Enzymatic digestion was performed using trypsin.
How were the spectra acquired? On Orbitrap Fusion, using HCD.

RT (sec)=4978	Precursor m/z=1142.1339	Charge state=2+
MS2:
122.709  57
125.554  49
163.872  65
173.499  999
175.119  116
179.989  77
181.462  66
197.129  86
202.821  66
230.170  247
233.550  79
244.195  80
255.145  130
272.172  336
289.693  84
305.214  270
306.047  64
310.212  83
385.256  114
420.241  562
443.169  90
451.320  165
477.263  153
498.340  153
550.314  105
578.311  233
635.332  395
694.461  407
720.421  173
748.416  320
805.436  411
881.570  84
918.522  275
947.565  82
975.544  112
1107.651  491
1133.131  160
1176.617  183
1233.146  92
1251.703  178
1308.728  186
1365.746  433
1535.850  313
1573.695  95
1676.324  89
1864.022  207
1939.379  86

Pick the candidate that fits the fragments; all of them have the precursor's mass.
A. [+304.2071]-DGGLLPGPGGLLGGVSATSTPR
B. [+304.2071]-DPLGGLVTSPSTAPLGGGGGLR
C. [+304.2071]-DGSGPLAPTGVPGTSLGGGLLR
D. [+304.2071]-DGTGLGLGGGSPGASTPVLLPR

Option D, [+304.2071]-DGTGLGLGGGSPGASTPVLLPR. In terms of matched b and y ions, the counts are 5 for A, 3 for B, 4 for C and 20 for D.

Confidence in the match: very strong
Peak annotations: 175.119 (y1), 272.172 (y2), 385.256 (y3), 498.340 (y4), 694.461 (y6), 1107.651 (y11), 1251.703 (y13), 1308.728 (y14), 1365.746 (y15), 1535.850 (y17), 1864.022 (y21), 420.241 (b1), 477.263 (b2), 578.311 (b3), 635.332 (b4), 748.416 (b5), 805.436 (b6), 918.522 (b7), 975.544 (b8), 1176.617 (b11), 255.145 (y2-NH3), 550.314 (a3), 720.421 (a5), 1133.131 (precursor-H2O 2+), 197.129 (internal PV), 310.212 (internal PVL), 305.214 (cleaved tag)